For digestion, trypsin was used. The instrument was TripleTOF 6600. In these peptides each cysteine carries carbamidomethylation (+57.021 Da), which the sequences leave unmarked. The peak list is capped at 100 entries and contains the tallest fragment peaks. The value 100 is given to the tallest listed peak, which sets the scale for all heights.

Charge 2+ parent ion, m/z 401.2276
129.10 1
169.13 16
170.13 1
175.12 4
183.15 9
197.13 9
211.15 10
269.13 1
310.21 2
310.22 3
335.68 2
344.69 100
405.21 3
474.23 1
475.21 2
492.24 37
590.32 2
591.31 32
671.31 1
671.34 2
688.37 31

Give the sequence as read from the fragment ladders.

For precursor m/z 401.2276 and charge 2+: neutral mass 800.441 Da.

Take water plus a proton (19.018) as the start and read the y series from the C-terminus:
y1 175.12: +156.10 = R
y3 405.21: +230.09 = a gap that fits E + T, or M + V (order open)
y4 492.24: +87.03 = S
y5 591.31: +99.07 = V
y6 688.37: +97.06 = P
Difference between MH+ and the last y ion: 113.08 = L/I

The b series goes from the N-terminus, and its starting value is a proton (1.007):
b2 211.15: +210.14 = a gap that fits L/I + P (order open)
b3 310.22: +99.07 = V

Result: LPVS[230.09]R, incomplete where a mass is shown. Leu and Ile weigh the same, so both are written L.

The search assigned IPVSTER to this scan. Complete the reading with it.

The gap of 230.09 is TE, calculated 230.090.
Its calculated mass is 800.439 Da, and the precursor gives 800.441.

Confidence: 99%
Peak assignments: internal PV-CO = 169.13, internal PV-CO 13C = 170.13, y1 = 175.12, a2 = 183.15, internal PV = 197.13, b2 = 211.15, b3 = 310.22, y6-H2O²⁺ = 335.68, y6²⁺ = 344.69, y3 = 405.21, y4-H2O = 474.23, y4 = 492.24, y5 = 591.31, y6-NH3 = 671.34, y6 = 688.37